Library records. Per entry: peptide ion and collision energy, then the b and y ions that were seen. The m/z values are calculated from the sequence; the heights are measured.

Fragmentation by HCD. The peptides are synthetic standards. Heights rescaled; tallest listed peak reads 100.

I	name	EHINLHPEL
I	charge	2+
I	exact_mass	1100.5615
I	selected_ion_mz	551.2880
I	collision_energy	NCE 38
m/z (Th)  RA  assignment
132.102  10  y1
261.145  16  y2
267.109  100  b2
358.197  84  y3
372.693  6  b6++
380.193  37  b3
486.767  10  y8++
494.236  31  b4
495.256  13  y4
607.320  28  b5
608.340  7  y5
722.383  12  y6
744.379  9  b6
835.467  12  y7

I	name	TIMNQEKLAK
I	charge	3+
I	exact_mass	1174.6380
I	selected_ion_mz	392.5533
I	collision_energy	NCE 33
m/z (Th)  RA  assignment
147.113  100  y1
215.139  13  b2
218.150  26  y2
331.234  18  y3
415.740  15  y7++
459.329  7  y4
481.260  14  y8++
588.372  21  y5
716.430  22  y6
830.473  30  y7
961.514  8  y8

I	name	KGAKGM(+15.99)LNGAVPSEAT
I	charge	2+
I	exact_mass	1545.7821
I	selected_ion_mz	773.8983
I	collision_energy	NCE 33
m/z (Th)  RA  assignment
120.066  10  y1
186.124  1  b2
191.103  10  y2
257.161  4  b3
320.145  5  y3
385.256  11  b4
407.177  5  y4
472.753  5  b10++
504.230  100  y5
522.287  5  b11++
589.313  4  b6
603.298  6  y6
678.851  2  b14++
702.397  8  b7
714.369  3  b15++
816.440  2  b8
944.498  11  b10
1043.567  42  b11